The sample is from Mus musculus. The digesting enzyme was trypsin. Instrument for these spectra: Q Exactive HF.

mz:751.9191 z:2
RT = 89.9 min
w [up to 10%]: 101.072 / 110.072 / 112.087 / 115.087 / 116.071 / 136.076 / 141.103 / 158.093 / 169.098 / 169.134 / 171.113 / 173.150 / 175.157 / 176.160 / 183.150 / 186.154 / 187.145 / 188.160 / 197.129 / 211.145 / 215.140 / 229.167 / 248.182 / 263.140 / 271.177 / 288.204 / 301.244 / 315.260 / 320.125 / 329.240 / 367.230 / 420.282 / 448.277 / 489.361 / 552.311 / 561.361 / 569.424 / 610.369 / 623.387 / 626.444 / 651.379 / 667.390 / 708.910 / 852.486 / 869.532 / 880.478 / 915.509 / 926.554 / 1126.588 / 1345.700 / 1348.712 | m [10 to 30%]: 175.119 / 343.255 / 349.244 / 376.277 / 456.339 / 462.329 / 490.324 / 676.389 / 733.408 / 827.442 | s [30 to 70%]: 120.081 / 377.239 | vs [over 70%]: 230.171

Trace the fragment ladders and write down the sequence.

The precursor's neutral mass is 1501.824 Da, given m/z 751.9191 and charge 2+.

y ions read from the C-terminal end; the starting point is water plus a proton (19.018):
y1 175.119: +156.101 = R
y2 288.204: +113.085 = L/I
y? 827.442: +539.238 = a gap of unknown composition
y? 1126.588: +299.146 = a gap consistent with L/I + W
Beyond the last y ion, up to the whole peptide (MH+): 376.24 = F with the terminal +229.16

For the b series, read from the N-terminus and start from a proton (1.007):
b1 377.239: +376.232 = F with the terminal +229.16
b2 448.277: +71.038 = A
b3 561.361: +113.084 = L/I
b4 676.389: +115.028 = D
b5 733.408: +57.019 = G
b6 880.478: +147.070 = F

Joining the ladders at b 880.478 and y 288.204: 335.16 = a gap of unknown composition

Combined: [TMT6plex]-FALDGF[335.16]LR. These steps give only the mass of each gap. L = Leu or Ile.

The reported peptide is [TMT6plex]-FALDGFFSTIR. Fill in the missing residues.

FST accounts for the 335.16 gap (calc. 335.148).
Peptide mass: 1501.813 Da (calculated).

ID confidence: 0.99
Peak identities:
  112.09 immonium R-NH3
  120.08 immonium F
  158.09 y1-NH3
  175.12 y1
  230.17 tag ion
  271.18 y2-NH3
  288.20 y2
  320.13 internal-DGF
  349.24 a1
  377.24 b1
  420.28 a2
  448.28 b2
  561.36 b3
  676.39 b4
  733.41 b5
  827.44 y7
  852.49 a6
  880.48 b6
  1126.59 y10